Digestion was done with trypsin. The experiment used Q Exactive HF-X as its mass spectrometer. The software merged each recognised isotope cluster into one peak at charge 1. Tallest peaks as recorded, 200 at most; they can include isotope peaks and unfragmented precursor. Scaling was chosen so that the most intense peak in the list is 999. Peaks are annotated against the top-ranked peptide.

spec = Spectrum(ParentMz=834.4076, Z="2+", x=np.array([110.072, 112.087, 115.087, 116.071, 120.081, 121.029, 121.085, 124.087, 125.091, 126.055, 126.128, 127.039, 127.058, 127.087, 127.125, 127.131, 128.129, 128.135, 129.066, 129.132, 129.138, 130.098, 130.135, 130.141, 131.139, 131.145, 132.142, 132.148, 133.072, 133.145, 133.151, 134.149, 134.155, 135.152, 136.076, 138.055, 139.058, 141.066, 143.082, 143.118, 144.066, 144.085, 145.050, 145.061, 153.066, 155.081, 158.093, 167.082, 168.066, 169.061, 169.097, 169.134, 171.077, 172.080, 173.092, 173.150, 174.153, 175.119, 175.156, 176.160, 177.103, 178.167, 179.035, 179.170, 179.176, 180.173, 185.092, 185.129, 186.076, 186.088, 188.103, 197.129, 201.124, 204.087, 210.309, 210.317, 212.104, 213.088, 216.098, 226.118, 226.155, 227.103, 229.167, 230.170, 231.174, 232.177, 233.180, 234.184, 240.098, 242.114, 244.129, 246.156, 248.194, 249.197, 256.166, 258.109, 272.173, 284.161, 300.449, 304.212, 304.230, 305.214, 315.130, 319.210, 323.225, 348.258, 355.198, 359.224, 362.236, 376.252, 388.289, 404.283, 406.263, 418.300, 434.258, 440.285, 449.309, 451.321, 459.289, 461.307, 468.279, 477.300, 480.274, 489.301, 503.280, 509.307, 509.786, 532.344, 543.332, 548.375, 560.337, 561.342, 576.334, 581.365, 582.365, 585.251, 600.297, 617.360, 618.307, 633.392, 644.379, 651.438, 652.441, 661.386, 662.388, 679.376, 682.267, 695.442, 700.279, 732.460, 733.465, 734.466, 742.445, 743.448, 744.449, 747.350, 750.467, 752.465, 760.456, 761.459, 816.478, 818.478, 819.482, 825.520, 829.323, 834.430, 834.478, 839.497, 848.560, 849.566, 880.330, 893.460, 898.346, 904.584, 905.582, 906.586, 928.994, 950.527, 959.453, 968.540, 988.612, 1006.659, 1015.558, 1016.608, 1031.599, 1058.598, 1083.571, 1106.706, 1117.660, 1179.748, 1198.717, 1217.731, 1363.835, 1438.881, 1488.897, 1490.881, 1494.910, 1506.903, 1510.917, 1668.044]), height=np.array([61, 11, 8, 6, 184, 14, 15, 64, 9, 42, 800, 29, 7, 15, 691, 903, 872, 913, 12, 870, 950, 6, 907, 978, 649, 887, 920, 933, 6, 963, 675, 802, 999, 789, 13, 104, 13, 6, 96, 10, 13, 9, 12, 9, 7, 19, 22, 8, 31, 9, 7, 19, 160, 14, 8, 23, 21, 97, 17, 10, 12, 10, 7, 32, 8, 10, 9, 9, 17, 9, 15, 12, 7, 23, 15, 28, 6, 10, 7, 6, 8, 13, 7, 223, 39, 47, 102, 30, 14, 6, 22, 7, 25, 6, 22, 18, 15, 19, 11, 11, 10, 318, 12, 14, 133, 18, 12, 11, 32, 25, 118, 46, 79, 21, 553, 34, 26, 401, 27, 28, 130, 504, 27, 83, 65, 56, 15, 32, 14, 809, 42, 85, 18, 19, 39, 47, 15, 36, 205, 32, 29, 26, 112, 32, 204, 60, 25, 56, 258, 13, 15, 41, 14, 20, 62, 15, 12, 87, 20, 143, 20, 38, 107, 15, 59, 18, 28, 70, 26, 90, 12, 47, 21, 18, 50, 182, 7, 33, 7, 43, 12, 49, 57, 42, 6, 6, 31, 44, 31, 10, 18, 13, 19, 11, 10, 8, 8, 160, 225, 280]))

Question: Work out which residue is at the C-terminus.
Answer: Lysine, i.e. K.

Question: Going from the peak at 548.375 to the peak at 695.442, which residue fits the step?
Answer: The two peaks differ by 147.067; this matches phenylalanine (F), residue mass 147.068.

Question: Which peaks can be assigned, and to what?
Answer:
mz,ion
451.321,y1 +K(+304.21)
548.375,y2 +P
695.442,y3 +F
752.465,y4 +G
839.497,y5 +S
968.540,y6 +E
1083.571,y7 +D
434.258,b1 +(+304.21)-E
585.251,b2 +C(+47.98)
700.279,b3 +D
829.323,b4 +E
950.527,y6-18
682.267,b3-18
898.346,b5-18
406.263,a1
120.081,immonium F
305.214,tag ion
126.128,tag reporter
127.125,tag reporter
127.131,tag reporter
128.129,tag reporter
128.135,tag reporter
129.132,tag reporter
129.138,tag reporter
130.135,tag reporter
130.141,tag reporter
131.139,tag reporter
131.145,tag reporter
132.142,tag reporter
132.148,tag reporter
133.145,tag reporter
133.151,tag reporter
134.149,tag reporter
134.155,tag reporter
135.152,tag reporter
121.085,immonium F+i

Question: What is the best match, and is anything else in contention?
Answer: (+304.21)-EC(+47.98)DESGFPK(+304.21)
Confidence in the match: strong, 90%
Other possibilities: none